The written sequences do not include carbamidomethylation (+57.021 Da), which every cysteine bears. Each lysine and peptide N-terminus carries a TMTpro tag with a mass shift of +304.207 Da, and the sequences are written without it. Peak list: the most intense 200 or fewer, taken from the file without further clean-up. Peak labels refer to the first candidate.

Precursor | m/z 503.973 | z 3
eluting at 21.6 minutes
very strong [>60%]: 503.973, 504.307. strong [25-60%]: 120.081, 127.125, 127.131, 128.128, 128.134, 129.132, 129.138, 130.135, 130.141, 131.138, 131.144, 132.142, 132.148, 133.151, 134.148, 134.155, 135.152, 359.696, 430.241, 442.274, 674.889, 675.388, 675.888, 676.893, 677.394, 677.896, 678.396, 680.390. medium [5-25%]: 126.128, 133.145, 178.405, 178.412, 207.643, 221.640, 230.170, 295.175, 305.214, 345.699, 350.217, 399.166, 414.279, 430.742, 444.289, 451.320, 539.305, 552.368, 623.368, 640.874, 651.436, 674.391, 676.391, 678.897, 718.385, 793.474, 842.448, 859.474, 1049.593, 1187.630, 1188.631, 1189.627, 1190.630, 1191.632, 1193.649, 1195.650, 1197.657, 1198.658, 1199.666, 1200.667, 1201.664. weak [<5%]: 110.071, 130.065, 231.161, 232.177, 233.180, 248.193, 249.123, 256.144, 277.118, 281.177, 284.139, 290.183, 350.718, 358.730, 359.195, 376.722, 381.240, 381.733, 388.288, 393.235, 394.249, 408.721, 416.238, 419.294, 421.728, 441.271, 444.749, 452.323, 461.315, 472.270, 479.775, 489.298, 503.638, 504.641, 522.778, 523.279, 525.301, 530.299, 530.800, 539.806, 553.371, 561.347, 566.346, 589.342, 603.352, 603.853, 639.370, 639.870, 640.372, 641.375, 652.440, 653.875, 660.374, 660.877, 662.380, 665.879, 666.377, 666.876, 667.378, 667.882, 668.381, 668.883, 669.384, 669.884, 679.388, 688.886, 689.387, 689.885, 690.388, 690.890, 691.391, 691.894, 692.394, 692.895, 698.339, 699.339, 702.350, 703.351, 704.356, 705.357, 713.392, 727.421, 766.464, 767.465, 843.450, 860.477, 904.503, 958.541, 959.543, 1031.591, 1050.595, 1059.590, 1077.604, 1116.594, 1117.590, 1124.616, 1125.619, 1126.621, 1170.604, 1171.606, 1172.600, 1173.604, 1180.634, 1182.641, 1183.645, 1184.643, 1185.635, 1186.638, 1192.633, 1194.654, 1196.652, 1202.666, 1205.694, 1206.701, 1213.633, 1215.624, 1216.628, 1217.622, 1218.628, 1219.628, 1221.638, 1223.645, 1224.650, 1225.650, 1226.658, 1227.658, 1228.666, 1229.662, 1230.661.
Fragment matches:
451.320  y1+
552.368  y2+
651.436  y3+
766.464  y4+
1049.593  y6+
525.301  y6++
461.315  b1+
231.161  b1++
859.474  b4+
430.241  b4++
958.541  b5+
479.775  b5++
1059.590  b6+
530.299  b6++
1031.591  y6-H2O+
727.421  b3-NH3+
842.448  b4-NH3+
421.728  b4-NH3++
503.973  prec+++
305.214  whole tag
126.128  tag reporter
127.125  tag reporter
127.131  tag reporter
128.128  tag reporter
128.134  tag reporter
129.132  tag reporter
129.138  tag reporter
130.135  tag reporter
130.141  tag reporter
131.138  tag reporter
131.144  tag reporter
132.142  tag reporter
132.148  tag reporter
133.145  tag reporter
133.151  tag reporter
134.148  tag reporter
134.155  tag reporter
135.152  tag reporter
430.742  b4++ M+1
452.323  y1+ M+1
504.307  prec+++ M+1
504.641  prec+++ M+2
530.800  b6++ M+1
553.371  y2+ M+1
652.440  y3+ M+1
767.465  y4+ M+1
843.450  b4-NH3+ M+1
860.477  b4+ M+1
959.543  b5+ M+1
1050.595  y6+ M+1
Call: RPWDVTK
Conf.: 95%
PTMs: only the fixed ones | Theoretical neutral mass: 1508.8960 Da | Explained intensity: 48% | From protein: Ubiquitin-like modifier-activating enzyme 1 (UBA1, P22314)

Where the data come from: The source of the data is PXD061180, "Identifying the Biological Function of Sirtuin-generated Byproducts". Sample: Homo sapiens. Sample conditions: strain: HCT116; material: cell lysate; extract: soluble fraction after 48-58 °C heat gradient; multiplexed treatments: water control, O-acetyl-ADP-ribose, ADP-ribose, nicotinamide, NAD, AMP (1 mM each). enzyme=trypsin. Instrument: Orbitrap Fusion Lumos (fragmentation by HCD).